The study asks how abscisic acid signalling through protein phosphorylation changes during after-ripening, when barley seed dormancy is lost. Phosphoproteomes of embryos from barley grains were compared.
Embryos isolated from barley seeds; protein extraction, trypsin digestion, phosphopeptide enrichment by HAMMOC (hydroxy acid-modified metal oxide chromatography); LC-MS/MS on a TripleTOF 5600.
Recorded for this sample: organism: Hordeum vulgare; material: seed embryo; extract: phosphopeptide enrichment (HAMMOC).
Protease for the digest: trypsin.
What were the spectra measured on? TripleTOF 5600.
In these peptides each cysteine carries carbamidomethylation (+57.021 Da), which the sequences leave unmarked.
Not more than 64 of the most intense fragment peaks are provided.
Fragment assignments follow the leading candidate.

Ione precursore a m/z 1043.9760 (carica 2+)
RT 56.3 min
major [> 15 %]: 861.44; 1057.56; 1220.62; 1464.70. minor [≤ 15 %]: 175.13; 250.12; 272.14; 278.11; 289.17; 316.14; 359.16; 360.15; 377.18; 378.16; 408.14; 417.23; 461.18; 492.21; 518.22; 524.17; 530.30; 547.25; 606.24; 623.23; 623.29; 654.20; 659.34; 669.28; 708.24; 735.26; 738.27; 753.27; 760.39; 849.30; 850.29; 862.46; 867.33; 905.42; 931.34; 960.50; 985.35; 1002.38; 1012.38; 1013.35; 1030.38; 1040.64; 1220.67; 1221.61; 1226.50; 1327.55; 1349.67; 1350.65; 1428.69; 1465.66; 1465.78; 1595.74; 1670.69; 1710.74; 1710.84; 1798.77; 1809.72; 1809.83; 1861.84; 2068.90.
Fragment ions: 289.17 y2; 417.23 y3; 530.30 y4; 659.34 y5; 760.39 y6; 861.44 y7; 960.50 y8; 1057.56 y9; 1220.62 y10; 1349.67 y11; 1464.70 y12; 1595.74 y13; 1710.74 y14; 1809.83 y15; 905.42 y15²⁺; 278.11 b2; 377.18 b3; 492.21 b4; 738.27 b6; 867.33 b7; 1030.38 b8; 1226.50 b10; 1327.55 b11; 1670.69 b14; 1798.77 b15; 272.14 y2-NH3; 360.15 b3-NH3; 849.30 b7-H2O; 850.29 b7-NH3; 1012.38 b8-H2O; 1013.35 b8-NH3; 250.12 a2; 1002.38 a8; 408.14 int(DEY)
Best candidate: NYVDMDEYPVTTELQNR
Reliability: very strong, 99%
PTMs: none
Elemental formula: C89H135N23O33S
Monoisotopic mass: 2085.9313 Da
Precursor mass error: +2.9 ppm
Explained intensity: 80%
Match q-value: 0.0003
Neutral mass: 2085.937 Da